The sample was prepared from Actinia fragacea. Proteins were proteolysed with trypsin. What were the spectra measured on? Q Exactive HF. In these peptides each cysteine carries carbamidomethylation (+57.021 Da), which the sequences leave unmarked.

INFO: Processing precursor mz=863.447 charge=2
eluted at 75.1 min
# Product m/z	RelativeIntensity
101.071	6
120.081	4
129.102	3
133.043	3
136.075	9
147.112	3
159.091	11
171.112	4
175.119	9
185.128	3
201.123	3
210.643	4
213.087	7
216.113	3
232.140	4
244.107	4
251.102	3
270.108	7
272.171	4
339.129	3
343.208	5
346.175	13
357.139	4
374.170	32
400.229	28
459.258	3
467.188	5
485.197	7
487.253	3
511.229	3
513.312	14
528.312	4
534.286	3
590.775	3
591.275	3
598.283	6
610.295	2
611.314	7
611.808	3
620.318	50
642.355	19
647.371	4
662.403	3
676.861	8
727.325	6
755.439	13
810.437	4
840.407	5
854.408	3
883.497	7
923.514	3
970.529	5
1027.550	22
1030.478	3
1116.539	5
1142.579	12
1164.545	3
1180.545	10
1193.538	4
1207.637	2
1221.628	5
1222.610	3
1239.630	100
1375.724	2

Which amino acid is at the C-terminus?
Arginine (R).

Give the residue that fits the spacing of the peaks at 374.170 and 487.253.
The separation is 113.083, consistent with leucine or isoleucine (L/I) at residue mass 113.084.

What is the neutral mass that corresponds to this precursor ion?
Multiplying (m/z − 1.00728) by 2 gives a neutral mass of 1724.879 Da.

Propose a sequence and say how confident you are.
* [Gln->pyro-Glu]-QYVLPDGSQIEIGPAR, very strong, 99%

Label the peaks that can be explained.
- immonium Q, 101.071
- immonium Y, 136.075
- internal IG, 171.112
- y1, 175.119
- internal PD, 213.087
- internal PDG, 270.108
- y3, 343.208
- a3, 346.175
- internal PDGS, 357.139
- b3, 374.170
- y4, 400.229
- a4, 459.258
- internal PDGSQ, 485.197
- b4, 487.253
- y5, 513.312
- internal PDGSQI, 598.283
- y12-H2O 2+, 611.314
- y12-NH3 2+, 611.808
- y12 2+, 620.318
- y6, 642.355
- y13 2+, 676.861
- y7, 755.439
- y8, 883.497
- y9, 970.529
- y10, 1027.550
- y11, 1142.579
- y12-H2O, 1221.628
- y12-NH3, 1222.610
- y12, 1239.630

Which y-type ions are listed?
y1, y3, y4, y5, y6, y7, y8, y9, y10, y11, y12 and y13.

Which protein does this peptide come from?
Alpha-centractin (LOC116301964, A0A6P8IJV0, Actinia tenebrosa), residues 240 to 255.